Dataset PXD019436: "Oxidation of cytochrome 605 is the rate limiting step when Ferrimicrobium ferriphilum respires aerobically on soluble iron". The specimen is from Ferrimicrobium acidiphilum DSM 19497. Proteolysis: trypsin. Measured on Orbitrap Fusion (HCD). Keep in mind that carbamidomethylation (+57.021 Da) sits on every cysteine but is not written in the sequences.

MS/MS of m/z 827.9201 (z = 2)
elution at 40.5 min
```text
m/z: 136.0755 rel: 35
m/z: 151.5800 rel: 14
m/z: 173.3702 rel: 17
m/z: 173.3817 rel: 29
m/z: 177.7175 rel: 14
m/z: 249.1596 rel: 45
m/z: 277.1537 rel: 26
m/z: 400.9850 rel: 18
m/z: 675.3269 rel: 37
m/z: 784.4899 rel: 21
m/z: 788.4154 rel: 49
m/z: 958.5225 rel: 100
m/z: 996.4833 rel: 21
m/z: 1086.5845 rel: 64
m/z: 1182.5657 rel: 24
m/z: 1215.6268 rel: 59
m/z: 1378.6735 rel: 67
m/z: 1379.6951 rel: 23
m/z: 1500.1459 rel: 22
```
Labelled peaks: y8 (958.5225), y11 (1378.6735), y9 (1086.5845), y10 (1215.6268), y6 (788.4154), a2 (249.1596), y5 (675.3269), imm Y (136.0755), b2 (277.1537)
Best hit: YLYEQGILEELER
Match probability: 99%
Formula: C75H115N17O25
Monoisotopic mass: 1653.8250 Da
Matched intensity: 70%
Backbone bonds with an ion: 6 of 12
Organism: Ferrimicrobium acidiphilum
Specificity: one end was not made by the enzyme
Residues the ladder does not order: Y1-L2, G6-I7, E9-R13